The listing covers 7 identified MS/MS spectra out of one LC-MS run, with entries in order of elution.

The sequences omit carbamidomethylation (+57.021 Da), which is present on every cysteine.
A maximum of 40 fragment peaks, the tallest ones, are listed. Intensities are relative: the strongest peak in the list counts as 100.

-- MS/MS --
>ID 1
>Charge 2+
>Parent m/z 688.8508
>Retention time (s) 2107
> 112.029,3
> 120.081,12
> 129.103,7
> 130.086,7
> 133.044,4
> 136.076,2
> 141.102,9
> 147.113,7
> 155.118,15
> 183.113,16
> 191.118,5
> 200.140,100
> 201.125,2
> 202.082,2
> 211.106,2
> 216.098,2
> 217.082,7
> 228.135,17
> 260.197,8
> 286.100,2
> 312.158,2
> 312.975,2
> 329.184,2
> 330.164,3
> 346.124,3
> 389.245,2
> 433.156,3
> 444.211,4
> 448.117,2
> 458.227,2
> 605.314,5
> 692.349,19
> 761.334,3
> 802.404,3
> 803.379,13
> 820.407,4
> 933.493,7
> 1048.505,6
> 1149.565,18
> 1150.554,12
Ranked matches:
#1 NITDIQSSEEIK: 99%
Share of listed intensity explained: 72%
Peaks accounted for:
ion	m/z
y1-H2O	129.103
y1-NH3	130.086
y1	147.113
a2	200.140
b2-NH3	211.106
QS internal	216.098
TD internal	217.082
b2	228.135
y2	260.197
b3-NH3	312.158
b3	329.184
ITD internal	330.164
SEE internal	346.124
y3	389.245
SSEE internal	433.156
b4	444.211
TDIQ internal	458.227
y5	605.314
y6	692.349
y7-H2O	802.404
y7-NH3	803.379
y7	820.407
y8	933.493
y10	1149.565

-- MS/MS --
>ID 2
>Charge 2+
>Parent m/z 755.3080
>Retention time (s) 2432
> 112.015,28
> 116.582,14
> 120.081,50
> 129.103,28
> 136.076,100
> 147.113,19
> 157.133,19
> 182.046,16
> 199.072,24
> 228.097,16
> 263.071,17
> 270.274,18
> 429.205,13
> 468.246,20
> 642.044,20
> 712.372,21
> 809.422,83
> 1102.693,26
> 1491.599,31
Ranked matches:
#1 YDM(ox)DCPPFSAYK: 90%
Share of listed intensity explained: 60%
Peaks accounted for:
ion	m/z
immonium F	120.081
y1-H2O	129.103
immonium Y	136.076
y1	147.113
DM(ox) internal	263.071
y4	468.246
y6	712.372
y7	809.422

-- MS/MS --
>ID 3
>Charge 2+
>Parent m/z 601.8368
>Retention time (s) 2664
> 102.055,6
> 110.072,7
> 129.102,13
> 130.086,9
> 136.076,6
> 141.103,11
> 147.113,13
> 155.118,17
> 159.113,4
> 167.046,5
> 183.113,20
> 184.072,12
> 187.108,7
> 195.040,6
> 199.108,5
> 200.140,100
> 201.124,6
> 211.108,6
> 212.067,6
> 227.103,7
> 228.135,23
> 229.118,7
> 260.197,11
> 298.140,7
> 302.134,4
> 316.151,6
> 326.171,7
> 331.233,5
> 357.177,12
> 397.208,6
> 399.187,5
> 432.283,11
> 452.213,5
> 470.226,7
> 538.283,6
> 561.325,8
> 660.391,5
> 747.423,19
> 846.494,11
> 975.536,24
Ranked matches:
#1 NIEVSVETALK: 99%
Share of listed intensity explained: 70%
Peaks accounted for:
ion	m/z
immonium E	102.055
y1-H2O	129.102
y1-NH3	130.086
y1	147.113
VS-CO internal	159.113
VS internal	187.108
a2	200.140
EV-CO internal	201.124
b2-NH3	211.108
b2	228.135
EV internal	229.118
y2	260.197
EVS-H2O internal	298.140
ETA internal	302.134
EVS internal	316.151
y3	331.233
b3	357.177
y4	432.283
y5	561.325
y6	660.391
y7	747.423
y8	846.494
y9	975.536

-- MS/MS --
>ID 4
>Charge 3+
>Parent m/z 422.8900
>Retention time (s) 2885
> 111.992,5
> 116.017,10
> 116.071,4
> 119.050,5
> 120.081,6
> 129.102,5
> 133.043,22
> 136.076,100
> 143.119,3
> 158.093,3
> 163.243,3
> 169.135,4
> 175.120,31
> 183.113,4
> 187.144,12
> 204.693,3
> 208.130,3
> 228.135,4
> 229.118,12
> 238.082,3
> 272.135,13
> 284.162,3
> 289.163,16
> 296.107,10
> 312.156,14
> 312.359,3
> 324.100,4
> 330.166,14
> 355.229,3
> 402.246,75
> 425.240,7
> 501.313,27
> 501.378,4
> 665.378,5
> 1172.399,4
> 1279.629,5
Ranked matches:
#1 LDTICYVLNR: 99%
Share of listed intensity explained: 78%
Peaks accounted for:
ion	m/z
immonium C(cam)	133.043
immonium Y	136.076
y1-NH3	158.093
y1	175.120
LN internal	228.135
b2	229.118
y2-NH3	272.135
y2	289.163
CY-CO internal	296.107
b3-H2O	312.156
CY internal	324.100
b3	330.166
y3	402.246
b4-H2O	425.240
y4	501.313

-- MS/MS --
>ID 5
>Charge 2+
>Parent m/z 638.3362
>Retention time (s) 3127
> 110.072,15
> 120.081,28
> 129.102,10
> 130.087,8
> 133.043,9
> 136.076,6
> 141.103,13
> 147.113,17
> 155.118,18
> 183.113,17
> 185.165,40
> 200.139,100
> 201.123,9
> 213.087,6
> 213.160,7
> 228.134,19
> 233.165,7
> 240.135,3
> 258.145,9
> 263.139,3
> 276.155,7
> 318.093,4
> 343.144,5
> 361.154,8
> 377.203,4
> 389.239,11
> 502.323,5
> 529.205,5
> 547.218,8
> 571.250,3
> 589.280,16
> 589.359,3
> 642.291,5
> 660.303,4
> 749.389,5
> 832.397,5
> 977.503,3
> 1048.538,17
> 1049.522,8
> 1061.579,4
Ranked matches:
#1 NIADICSIIEK: 99%
Share of listed intensity explained: 55%
Peaks accounted for:
ion	m/z
y1-H2O	129.102
y1-NH3	130.087
immonium C(cam)	133.043
y1	147.113
SI-H2O internal	183.113
a2	200.139
SI internal	201.123
b2	228.134
y2-H2O	258.145
y2	276.155
ICS-H2O internal	343.144
ICS internal	361.154
y3	389.239
y4	502.323
y5	589.359
y6	749.389
y8	977.503
y9	1048.538

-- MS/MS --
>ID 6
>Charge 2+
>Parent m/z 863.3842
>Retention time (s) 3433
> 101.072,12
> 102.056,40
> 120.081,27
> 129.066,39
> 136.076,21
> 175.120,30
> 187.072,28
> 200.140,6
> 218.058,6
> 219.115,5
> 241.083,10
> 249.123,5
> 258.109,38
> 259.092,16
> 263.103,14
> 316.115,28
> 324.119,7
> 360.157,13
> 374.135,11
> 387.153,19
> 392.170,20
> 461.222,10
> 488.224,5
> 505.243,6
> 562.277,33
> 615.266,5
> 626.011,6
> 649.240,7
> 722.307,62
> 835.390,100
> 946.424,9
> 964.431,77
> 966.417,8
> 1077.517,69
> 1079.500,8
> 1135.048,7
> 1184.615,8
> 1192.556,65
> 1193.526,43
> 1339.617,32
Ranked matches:
#1 AGEEFDIELCGLGCR: 99%
Share of listed intensity explained: 82%
Peaks accounted for:
ion	m/z
a2	101.072
immonium E	102.056
immonium F	120.081
b2	129.066
y1	175.120
GE internal	187.072
CG internal	218.058
EE-H2O internal	241.083
b3	258.109
EE internal	259.092
FD internal	263.103
GEE internal	316.115
b4	387.153
y3	392.170
y4-NH3	488.224
y5	562.277
b6	649.240
y6	722.307
y7	835.390
y8-H2O	946.424
y8	964.431
y9	1077.517
y10	1192.556
y11	1339.617

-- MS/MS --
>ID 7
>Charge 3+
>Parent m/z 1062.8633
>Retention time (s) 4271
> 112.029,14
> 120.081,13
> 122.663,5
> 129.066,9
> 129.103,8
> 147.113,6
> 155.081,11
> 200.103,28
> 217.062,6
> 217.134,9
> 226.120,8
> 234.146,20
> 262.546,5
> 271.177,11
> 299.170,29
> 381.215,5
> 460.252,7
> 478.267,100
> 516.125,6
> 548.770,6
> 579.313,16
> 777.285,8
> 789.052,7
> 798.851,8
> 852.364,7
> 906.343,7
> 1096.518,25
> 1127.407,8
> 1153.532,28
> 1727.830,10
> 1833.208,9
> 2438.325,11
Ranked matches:
#1 GAAVVTTGTVVGFQEGIIDMSGPGAEYTPFSK: 90%
Share of listed intensity explained: 73%
Peaks accounted for:
ion	m/z
immonium F	120.081
b2	129.066
y1-H2O	129.103
y1	147.113
GP internal	155.081
b3	200.103
PGA internal	226.120
y2	234.146
a4	271.177
b4	299.170
y3	381.215
y4-H2O	460.252
y4	478.267
y10^2	548.770
y5	579.313
y10	1096.518
y11	1153.532

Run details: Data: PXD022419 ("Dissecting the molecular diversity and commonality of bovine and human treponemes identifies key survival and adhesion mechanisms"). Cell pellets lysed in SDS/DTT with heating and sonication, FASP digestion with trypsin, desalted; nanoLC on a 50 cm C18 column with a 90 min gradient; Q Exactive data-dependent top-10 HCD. Sample details: organism: Treponema pedis; material: cell pellet. The digestion used trypsin. Instrument | Q Exactive.